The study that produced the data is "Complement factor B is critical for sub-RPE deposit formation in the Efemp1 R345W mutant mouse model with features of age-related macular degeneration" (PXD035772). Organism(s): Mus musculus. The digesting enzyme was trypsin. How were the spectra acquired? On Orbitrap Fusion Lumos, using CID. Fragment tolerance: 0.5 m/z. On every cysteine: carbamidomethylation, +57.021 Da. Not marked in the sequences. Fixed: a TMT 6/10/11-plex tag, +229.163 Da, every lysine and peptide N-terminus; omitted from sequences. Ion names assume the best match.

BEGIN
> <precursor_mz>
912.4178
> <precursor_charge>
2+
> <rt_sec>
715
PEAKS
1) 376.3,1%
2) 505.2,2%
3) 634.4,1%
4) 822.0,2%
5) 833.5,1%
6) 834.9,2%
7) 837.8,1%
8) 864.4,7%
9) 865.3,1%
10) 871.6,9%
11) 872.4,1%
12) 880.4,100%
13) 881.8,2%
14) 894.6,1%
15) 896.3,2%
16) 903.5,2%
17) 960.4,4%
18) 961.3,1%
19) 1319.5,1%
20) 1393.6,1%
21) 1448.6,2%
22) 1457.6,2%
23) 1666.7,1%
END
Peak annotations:
| m/z | ion |
|---|---|
| 376.3 | y1 |
| 634.4 | y3 |
| 864.4 | y5 |
| 865.3 | y5 M+1 |
| 960.4 | b6 |
| 961.3 | b6 M+1 |
| 1319.5 | b9 |
| 1448.6 | b10 |
Call: HNM[Oxidation]CGDTEEEK 0.90
Monoisotopic mass: 1822.8231 Da
Precursor mass error: -1.1 ppm
Cleavages seen: 4 of 10
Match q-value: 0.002
Neutral mass: 1822.821 Da